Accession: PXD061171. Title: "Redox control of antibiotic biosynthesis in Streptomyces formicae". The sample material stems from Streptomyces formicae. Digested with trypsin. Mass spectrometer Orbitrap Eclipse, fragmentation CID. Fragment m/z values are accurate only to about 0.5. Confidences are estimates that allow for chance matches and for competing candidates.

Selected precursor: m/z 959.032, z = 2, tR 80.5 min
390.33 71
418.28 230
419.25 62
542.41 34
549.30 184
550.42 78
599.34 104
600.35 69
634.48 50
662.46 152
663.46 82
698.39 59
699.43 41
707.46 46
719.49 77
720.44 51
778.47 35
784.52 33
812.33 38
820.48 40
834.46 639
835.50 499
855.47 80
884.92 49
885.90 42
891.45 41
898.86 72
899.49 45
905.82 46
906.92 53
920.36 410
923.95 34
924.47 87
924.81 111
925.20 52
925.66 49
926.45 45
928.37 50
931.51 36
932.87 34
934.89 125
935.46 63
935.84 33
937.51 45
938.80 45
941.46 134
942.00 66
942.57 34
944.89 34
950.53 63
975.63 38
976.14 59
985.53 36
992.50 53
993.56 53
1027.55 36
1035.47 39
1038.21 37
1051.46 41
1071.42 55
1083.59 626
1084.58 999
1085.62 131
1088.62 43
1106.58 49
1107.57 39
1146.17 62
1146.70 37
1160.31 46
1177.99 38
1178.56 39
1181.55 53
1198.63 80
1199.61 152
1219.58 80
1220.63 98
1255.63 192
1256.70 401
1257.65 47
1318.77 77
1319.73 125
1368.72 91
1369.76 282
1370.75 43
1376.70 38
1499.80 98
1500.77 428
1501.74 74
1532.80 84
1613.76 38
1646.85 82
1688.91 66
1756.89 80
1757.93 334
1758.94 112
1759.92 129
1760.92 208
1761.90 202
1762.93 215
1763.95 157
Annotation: a1 = 390.33, b1 = 418.28, b1 iso1 = 419.25, b2 = 549.30, b2 iso1 = 550.42, y6 = 599.34, a3 = 634.48, b3 = 662.46, b3 iso1 = 663.46, y7 = 698.39, b4 = 719.49, b5 = 834.46, b6 = 891.45, b7 = 992.50, y11 = 1083.59, b8-18 = 1088.62, b8 = 1106.58, b8 iso1 = 1107.57, y12-17 = 1181.55, y12 = 1198.63, b9 = 1219.58, y13 = 1255.63, b10 = 1318.77, y14 = 1368.72, y15 = 1499.80
Top candidate: (tmtpro)-LMLGDGTNIVGGVNPR - 99%
Modifications: a TMTpro tag on the N-terminus | Monoisotopic mass: 1916.0474 Da | Matched intensity: 29% | From protein: Succinate--CoA ligase [ADP-forming] subunit alpha (sucD, A0A291QEC2) | Location: 27-42 | Observed mass: 1916.049 Da | Order not fixed by the main ion series: G11-R16